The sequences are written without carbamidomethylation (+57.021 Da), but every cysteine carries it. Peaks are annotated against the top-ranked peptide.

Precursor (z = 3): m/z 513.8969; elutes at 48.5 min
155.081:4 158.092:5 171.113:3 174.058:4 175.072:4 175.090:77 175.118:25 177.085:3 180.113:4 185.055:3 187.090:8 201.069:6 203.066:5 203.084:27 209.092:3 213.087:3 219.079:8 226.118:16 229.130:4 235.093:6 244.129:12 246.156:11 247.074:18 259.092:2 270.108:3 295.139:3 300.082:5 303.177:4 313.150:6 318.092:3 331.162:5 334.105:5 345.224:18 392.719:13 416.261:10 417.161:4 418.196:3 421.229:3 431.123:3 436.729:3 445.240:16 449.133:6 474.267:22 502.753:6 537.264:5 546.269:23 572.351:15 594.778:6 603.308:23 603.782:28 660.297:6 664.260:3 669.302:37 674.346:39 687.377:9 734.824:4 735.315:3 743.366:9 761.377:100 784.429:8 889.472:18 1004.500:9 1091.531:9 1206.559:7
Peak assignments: 175.118 -> y1 +R, 246.156 -> y2 +A, 345.224 -> y3 +V, 474.267 -> y4 +E, 603.308 -> y5 +E, 674.346 -> y6 +A, 761.377 -> y7 +S, 889.472 -> y8 +K, 445.240 -> y8++, 1004.500 -> y9 +D, 502.753 -> y9++, 1091.531 -> y10 +S, 546.269 -> y10++, 1206.559 -> y11 +D, 603.782 -> y11++, 669.302 -> y12++ +M, 734.824 -> y13++ +M, 203.084 -> b2 +AM, 158.092 -> y1-NH3, 229.130 -> y2-NH3, 743.366 -> y7-H2O, 436.729 -> y8-NH3++, 537.264 -> y10-H2O++, 594.778 -> y11-H2O++, 660.297 -> y12-H2O++, 175.090 -> a2, 171.113 -> internal VA, 175.072 -> internal DS-CO, 185.055 -> internal DS-H2O, 203.066 -> internal DS, 219.079 -> internal MD-CO, 244.129 -> internal DK, 247.074 -> internal MD, 259.092 -> internal EE, 300.082 -> internal DSD-H2O, 313.150 -> internal SDK-H2O, 318.092 -> internal DSD, 331.162 -> internal SDK, 334.105 -> internal MDS, 417.161 -> internal SAEE, 449.133 -> internal MDSD
Best hit: AMMDSDKSAEEVAR, very high, 99%
Mods: none; Calculated mass: 1538.6705 Da; Cleavages seen: 13 of 13; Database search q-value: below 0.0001; Protein match: ATP-dependent protease subunit HslV (hslV, Q5LLP2); Protein's organism: Ruegeria pomeroyi

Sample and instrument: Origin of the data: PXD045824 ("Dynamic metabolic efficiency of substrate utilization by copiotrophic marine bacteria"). Species listed for the study: Alteromonas macleodii and Ruegeria pomeroyi DSS-3. Recorded for this sample: strain: DSS-3; material: cells; medium: acetate. Proteins were subjected to digestion with trypsin. Data were collected on Orbitrap Fusion.